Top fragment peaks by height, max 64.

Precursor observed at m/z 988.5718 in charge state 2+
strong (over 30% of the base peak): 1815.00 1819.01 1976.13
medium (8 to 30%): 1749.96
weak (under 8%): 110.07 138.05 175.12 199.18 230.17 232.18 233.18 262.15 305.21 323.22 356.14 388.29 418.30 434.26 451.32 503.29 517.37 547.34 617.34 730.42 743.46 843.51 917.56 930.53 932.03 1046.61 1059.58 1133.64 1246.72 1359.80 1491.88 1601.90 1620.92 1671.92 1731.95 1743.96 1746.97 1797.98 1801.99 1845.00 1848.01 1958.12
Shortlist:
  LLEEK(tmtpro)ESLINQLSR [high, 99%]
Modified residues: a TMTpro tag on K5
Elemental formula: C80[13C]7H151N21[15N]2O28
Share of listed intensity explained: 56%
Cleavages seen: 13 of 13
Annotation: 1976.13 is precursor, 1749.96 is y12, 930.53 is y8, 1620.92 is y11, 1491.88 is y10, 175.12 is y1, 1059.58 is y9, 1046.61 is b6, 1246.72 is b8, 617.34 is y5, 305.21 is intact tag, 1359.80 is b9, 932.03 is y13 2+, 1601.90 is b11, 199.18 is a2, 1133.64 is b7, 917.56 is b5, 843.51 is y7, 262.15 is y2, 730.42 is y6, 1731.95 is y12-H2O, 503.29 is y4

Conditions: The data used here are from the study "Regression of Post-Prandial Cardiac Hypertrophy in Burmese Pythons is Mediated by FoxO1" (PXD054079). Organism(s): Python bivittatus. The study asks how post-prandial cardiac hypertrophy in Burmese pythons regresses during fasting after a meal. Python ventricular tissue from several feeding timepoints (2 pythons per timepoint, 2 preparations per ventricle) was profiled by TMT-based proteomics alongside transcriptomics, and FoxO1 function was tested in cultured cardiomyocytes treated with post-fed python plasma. Experimental condition: material: heart ventricle tissue; mixed: pooled feeding timepoints (TMT multiplex). Proteolytic enzyme: trypsin. Tandem mass spectra were obtained on Q Exactive HF-X. Processing: isotope clusters collapsed and converted to charge 1; other peaks left as measured.